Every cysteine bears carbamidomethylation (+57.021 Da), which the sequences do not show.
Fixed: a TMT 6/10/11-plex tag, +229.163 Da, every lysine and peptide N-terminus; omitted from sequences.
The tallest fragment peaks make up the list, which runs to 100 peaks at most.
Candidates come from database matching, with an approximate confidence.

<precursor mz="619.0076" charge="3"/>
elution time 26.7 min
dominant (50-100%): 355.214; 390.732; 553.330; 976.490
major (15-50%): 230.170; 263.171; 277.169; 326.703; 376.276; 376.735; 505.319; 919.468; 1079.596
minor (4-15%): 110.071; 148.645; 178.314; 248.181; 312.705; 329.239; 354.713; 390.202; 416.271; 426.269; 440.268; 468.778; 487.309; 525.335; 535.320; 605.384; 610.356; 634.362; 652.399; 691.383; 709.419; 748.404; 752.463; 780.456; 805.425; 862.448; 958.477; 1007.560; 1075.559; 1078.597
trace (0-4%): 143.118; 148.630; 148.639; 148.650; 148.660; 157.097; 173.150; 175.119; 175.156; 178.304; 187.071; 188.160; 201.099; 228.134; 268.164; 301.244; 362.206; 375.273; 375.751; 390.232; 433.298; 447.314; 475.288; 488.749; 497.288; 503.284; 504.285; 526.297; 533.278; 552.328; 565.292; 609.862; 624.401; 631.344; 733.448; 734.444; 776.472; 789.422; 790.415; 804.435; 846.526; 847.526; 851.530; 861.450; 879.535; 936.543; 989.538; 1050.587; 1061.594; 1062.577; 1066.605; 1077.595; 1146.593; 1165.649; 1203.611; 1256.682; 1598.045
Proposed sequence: VSHVGAVGGGGGGEEK
Match probability: 99%
Also possible: -
Mods: only the fixed ones | Elemental formula: C73[13C]8H133N21[15N]2O26 | Calculated monoisotopic mass: 1854.0001 Da | Precursor mass error: +0.5 ppm | Matched intensity: 73% | Cleavages seen: 15 of 15 | Order not fixed by the main ion series: none
Assignments: 355.214 is b5^2, 390.732 is b6^2, 976.490 is y9, 553.330 is b3, 376.276 is y1, 277.169 is b3^2, 230.170 is intact tag, 505.319 is y2, 326.703 is b4^2, 919.468 is y8, 416.271 is b2, 805.425 is y6, 780.456 is b6, 691.383 is y4, 862.448 is y7, 748.404 is y5, 709.419 is b5, 525.335 is a3, 1075.559 is y10, 652.399 is b4, 440.268 is b7^2, 634.362 is y3, 110.071 is imm H, 958.477 is y9-H2O, 468.778 is b8^2, 752.463 is a6, 487.309 is y2-H2O, 535.320 is b3-H2O, 329.239 is b1, 1203.611 is y12, 228.134 is VGA internal, 497.288 is b9^2, 157.097 is VG internal, 1146.593 is y11, 268.164 is b3-H2O^2, 301.244 is a1, 624.401 is a4, 488.749 is y9^2, 1050.587 is b10, 936.543 is b8, 565.292 is y11-NH3^2, 187.071 is GE internal

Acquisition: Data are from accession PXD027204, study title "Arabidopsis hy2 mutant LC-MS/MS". In terms of species, the sample is from Arabidopsis thaliana. Recorded for this sample: strain: Col-4; material: seedlings; genotype: wild type; medium: half-strength Murashige and Skoog, 1% sucrose, agar; fraction: 5. The proteins were cleaved with trypsin. The peptide ions were fragmented by HCD; the mass spectrometer was Orbitrap Fusion Lumos.